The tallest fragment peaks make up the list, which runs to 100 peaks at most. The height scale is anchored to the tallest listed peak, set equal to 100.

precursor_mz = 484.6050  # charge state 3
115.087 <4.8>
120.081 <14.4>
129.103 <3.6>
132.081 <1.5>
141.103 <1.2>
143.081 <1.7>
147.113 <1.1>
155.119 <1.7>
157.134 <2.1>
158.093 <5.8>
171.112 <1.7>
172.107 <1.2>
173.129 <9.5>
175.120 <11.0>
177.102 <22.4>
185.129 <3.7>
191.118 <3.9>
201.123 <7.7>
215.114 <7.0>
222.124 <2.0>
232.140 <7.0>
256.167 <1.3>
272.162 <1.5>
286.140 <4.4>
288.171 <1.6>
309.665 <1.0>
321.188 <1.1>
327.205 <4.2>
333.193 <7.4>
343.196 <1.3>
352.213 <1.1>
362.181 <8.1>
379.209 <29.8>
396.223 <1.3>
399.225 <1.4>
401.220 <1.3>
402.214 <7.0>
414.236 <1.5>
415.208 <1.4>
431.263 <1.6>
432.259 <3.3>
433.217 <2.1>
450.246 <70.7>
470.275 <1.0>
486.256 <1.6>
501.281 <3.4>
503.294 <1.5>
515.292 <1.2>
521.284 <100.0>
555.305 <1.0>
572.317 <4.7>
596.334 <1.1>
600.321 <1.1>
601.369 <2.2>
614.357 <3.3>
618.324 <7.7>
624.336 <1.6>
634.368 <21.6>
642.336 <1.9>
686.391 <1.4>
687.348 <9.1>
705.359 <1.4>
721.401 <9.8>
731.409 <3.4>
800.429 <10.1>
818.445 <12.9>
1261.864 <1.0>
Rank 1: [Carbamidomethyl]-FKVADLSLAAFGR
How sure: 65%
Competing matches: FK[Carbamidomethyl]VADLSLAAFGR [5%]; none of these [30%]
Too few site-determining ions to place the modification firmly.
Explained peaks (best match): y1 +R = 175.120, y2 +G = 232.140, y3 +F = 379.209, y4 +A = 450.246, y5 +A = 521.284, y6 +L = 634.368, y7 +S = 721.401, b2 +[Carbamidomethyl]-FK = 333.193, b3 +V = 432.259, b4 +A = 503.294, b5 +D = 618.324, b5(2+) = 309.665, b6 +L = 731.409, b7 +S = 818.445, y1-NH3 = 158.093, y2-NH3 = 215.114, y3-NH3 = 362.181, y4-NH3 = 433.217, b5-H2O = 600.321, b7-H2O = 800.429, a1 = 177.102, internal-AA-CO = 115.087, internal-AA = 143.081, internal-LA-CO = 157.134, internal-VA = 171.112, internal-LS-CO = 173.129, internal-LA = 185.129, internal-LS = 201.123, internal-LAA = 256.167, internal-SLA = 272.162, internal-VAD = 286.140, internal-SLAA = 343.196, internal-VADL = 399.225, internal-KVAD = 414.236, imm F = 120.081

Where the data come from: This sample is of Verticillium dahliae JR2 origin. Experimental condition: strain: JR2; material: mycelium; medium: simulated xylem medium; time: 2 days; extract: GFP pull-down eluate. Digestion enzyme: trypsin. MS instrument: Q Exactive HF. Note that fragments of known charge are reported as if singly charged.